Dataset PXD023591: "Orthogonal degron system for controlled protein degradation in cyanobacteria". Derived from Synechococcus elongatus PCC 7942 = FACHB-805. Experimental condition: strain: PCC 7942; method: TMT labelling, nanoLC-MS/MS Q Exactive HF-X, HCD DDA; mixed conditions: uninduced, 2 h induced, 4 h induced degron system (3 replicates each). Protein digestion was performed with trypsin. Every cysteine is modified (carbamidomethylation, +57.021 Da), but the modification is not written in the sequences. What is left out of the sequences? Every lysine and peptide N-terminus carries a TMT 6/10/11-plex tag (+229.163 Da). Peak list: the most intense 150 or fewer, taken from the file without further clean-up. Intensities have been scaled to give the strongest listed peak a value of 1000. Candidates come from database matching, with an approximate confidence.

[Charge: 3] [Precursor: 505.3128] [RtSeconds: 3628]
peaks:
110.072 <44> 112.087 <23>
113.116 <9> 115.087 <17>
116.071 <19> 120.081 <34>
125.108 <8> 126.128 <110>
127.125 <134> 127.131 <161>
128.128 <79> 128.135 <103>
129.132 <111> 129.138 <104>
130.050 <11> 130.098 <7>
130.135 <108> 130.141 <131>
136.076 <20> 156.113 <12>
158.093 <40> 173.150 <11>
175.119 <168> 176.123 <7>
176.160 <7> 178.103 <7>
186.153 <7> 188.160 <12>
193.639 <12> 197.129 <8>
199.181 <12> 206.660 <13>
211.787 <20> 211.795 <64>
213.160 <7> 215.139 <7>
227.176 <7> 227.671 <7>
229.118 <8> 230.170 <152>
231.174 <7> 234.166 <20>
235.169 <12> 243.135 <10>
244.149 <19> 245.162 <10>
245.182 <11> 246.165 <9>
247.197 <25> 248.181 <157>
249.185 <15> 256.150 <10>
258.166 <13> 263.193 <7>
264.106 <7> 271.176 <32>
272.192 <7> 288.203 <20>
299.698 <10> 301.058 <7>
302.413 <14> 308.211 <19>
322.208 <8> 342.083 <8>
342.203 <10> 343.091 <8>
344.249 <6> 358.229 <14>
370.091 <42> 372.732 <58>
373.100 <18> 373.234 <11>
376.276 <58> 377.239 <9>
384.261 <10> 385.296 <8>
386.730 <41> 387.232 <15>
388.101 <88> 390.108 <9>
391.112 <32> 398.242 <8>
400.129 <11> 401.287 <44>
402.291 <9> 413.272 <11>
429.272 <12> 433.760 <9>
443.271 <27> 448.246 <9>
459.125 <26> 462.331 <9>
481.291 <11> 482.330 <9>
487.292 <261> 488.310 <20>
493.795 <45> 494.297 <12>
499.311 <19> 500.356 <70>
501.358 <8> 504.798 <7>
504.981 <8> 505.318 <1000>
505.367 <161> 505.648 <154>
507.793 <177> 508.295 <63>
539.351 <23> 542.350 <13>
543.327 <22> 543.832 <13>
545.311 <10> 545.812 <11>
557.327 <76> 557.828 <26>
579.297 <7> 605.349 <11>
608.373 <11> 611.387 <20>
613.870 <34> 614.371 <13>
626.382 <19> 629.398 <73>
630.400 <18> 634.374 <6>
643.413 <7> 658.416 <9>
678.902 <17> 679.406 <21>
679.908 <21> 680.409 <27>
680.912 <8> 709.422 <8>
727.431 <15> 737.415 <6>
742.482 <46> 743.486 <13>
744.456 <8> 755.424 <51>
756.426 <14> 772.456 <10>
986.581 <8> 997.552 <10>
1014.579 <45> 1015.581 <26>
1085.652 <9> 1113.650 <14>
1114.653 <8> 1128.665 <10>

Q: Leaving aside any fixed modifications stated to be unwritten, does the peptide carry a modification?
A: No, there is none to report.

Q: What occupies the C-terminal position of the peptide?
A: Arginine, i.e. R.

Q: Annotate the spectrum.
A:
* 175.119 = y_1 +R
* 288.203 = y_2 +L
* 401.287 = y_3 +L
* 500.356 = y_4 +V
* 629.398 = y_5 +E
* 742.482 = y_6 +L
* 1128.665 = y_10
* 193.639 = b_1++ +R
* 643.413 = b_4 +IGS
* 322.208 = b_4++
* 772.456 = b_5 +E
* 386.730 = b_5++
* 443.271 = b_6++ +L
* 1014.579 = b_7 +E
* 507.793 = b_7++
* 1113.650 = b_8 +V
* 557.327 = b_8++
* 613.870 = b_9++ +L
* 158.093 = y_1-NH3
* 271.176 = y_2-NH3
* 384.261 = y_3-NH3
* 611.387 = y_5-H2O
* 482.330 = b_2-NH3
* 539.351 = b_3-NH3
* 626.382 = b_4-NH3
* 755.424 = b_5-NH3
* 997.552 = b_7-NH3
* 744.456 = a_5
* 986.581 = a_7
* 1085.652 = a_8
* 499.311 = p-H2O+++
* 505.318 = p+++
* 342.203 = LEV internal
* 112.087 = imm. R-NH3
* 230.170 = whole tag
* 126.128 = reporter
* 127.125 = reporter
* 127.131 = reporter
* 128.128 = reporter
* 128.135 = reporter
* 129.132 = reporter
* 129.138 = reporter
* 130.135 = reporter
* 130.141 = reporter
* 176.123 = y_1 isotope
* 231.174 = whole tag isotope
* 387.232 = b_5++ isotope
* 402.291 = y_3 isotope
* 501.358 = y_4 isotope
* 505.648 = p+++ isotope
* 508.295 = b_7++ isotope
* 557.828 = b_8++ isotope
* 614.371 = b_9++ isotope
* 630.400 = y_5 isotope
* 743.486 = y_6 isotope
* 756.426 = b_5-NH3 isotope
* 1015.581 = b_7 isotope
* 1114.653 = b_8 isotope

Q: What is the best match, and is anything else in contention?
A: RIGSELEVLLR - high, 99%

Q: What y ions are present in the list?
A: y1, y2, y3, y4, y5, y6 and y10.

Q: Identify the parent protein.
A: NAD(P)H-quinone oxidoreductase subunit M (ndhM, Q31LQ7), residues 72 to 82.

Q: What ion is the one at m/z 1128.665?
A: For m/z 1128.665, the assignment is y_10: the last 10 residues (IGSELEVLLR), charge 1+.